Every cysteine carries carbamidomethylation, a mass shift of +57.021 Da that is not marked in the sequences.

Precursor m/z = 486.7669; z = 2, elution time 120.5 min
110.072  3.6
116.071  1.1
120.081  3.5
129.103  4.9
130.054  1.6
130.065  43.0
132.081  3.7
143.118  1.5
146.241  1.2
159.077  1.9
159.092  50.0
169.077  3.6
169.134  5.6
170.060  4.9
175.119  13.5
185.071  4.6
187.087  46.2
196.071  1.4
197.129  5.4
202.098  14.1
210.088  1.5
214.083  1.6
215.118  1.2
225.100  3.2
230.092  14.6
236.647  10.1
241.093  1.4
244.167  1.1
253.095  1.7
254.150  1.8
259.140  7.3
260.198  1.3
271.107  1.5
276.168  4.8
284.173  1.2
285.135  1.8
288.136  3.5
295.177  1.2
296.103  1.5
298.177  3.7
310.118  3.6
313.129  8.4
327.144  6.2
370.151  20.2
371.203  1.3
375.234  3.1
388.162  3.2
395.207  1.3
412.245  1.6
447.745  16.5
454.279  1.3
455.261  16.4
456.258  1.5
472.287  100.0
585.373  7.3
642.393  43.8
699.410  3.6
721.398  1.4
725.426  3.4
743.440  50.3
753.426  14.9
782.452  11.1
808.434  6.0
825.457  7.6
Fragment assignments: 175.119 y1 +R | 276.168 y2 +T | 375.234 y3 +V | 472.287 y4 +P | 236.647 y4 2+ | 585.373 y5 +I | 642.393 y6 +G | 743.440 y7 +T | 230.092 b1 +[Carbamyl]-W | 388.162 b3 +TG | 259.140 y2-NH3 | 454.279 y4-H2O | 455.261 y4-NH3 | 725.426 y7-H2O | 313.129 b2-H2O | 370.151 b3-H2O | 202.098 a1 | 159.077 internal TG | 169.134 internal PV-CO | 197.129 internal PV | 298.177 internal PVT | 159.092 imm. W
Putative peptide: [Carbamyl]-WTGIPVTR
Estimated confidence: 90%
PTMs: carbamylation on the N-terminus
Elemental formula: C44H69N13O12
Calculated mass: 971.5189 Da
Error: +0.4 ppm
Explained intensity: 63%
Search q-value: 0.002
Measured neutral mass: 971.519 Da
Stretches of unproven order: none

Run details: Proteolysis was carried out with trypsin. Which instrument? Q Exactive.